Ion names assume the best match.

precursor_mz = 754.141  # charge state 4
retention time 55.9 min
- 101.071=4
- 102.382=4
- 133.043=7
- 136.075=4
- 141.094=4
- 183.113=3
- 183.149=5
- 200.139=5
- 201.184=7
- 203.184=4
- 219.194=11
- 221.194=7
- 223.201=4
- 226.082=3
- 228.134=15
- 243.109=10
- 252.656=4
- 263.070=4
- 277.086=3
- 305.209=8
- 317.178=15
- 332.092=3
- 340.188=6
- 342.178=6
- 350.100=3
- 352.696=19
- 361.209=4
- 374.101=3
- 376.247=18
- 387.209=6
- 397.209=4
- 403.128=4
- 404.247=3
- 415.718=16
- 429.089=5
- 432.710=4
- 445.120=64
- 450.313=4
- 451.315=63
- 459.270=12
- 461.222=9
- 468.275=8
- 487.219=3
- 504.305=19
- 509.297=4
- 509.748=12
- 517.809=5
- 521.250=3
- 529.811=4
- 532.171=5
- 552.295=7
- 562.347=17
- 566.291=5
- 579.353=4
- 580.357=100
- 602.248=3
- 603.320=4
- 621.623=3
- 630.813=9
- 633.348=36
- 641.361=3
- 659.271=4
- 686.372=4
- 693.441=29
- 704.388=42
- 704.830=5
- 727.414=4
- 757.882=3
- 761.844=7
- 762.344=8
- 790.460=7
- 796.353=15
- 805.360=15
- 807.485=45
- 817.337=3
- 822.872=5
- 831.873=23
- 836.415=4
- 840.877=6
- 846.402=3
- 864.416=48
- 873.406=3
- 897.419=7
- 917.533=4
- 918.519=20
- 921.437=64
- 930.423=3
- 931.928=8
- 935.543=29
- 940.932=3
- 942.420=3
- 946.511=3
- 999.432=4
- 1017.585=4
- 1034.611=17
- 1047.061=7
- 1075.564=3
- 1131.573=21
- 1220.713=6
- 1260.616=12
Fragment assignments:
451.315 y1
580.357 y2
693.441 y3
807.485 y4
404.247 y4 2+
935.543 y5
468.275 y5 2+
1034.611 y6
517.809 y6 2+
1220.713 y8
1047.061 y16 2+
1075.564 y17 2+
376.247 b1
504.305 b2
633.348 b3
704.388 b4
864.416 b5
921.437 b6
1131.573 b8
1260.616 b9
562.347 y2-H2O
790.460 y4-NH3
917.533 y5-H2O
918.519 y5-NH3
459.270 y5-H2O 2+
1017.585 y6-NH3
509.297 y6-NH3 2+
686.372 b4-H2O
846.402 b5-H2O
836.415 a5
200.139 int(VQ-CO)
228.134 int(VQ)
243.109 int(QN)
263.070 int(M[Oxidation]D)
277.086 int(EM[Oxidation])
332.092 int(M[Oxidation]DS-H2O)
340.188 int(PLE)
342.178 int(VQN)
350.100 int(M[Oxidation]DS)
397.209 int(GPLE)
487.219 int(PLEM[Oxidation])
602.248 int(PLEM[Oxidation]D)
101.071 imm Q
133.043 imm C(cam)
305.209 whole tag
Top candidate: [iTRAQ8plex]-AQEAC[Carbamidomethyl]GPLEM[Oxidation]DSALSVVQNLEK[iTRAQ8plex] 0.99
Elemental formula: C113[13C]14H213N33[15N]2O44S2 | Bond coverage: 15 of 21 | Precursor neutral mass: 3012.535 Da | Stretches of unproven order: P7-L8, M10-L14, S15-V16

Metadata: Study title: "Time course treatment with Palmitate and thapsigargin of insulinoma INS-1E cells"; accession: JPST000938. Sample organism: Rattus rattus. Peptides were generated by digestion with trypsin. Peptides were fragmented with HCD and the spectra were recorded on LTQ Orbitrap Velos.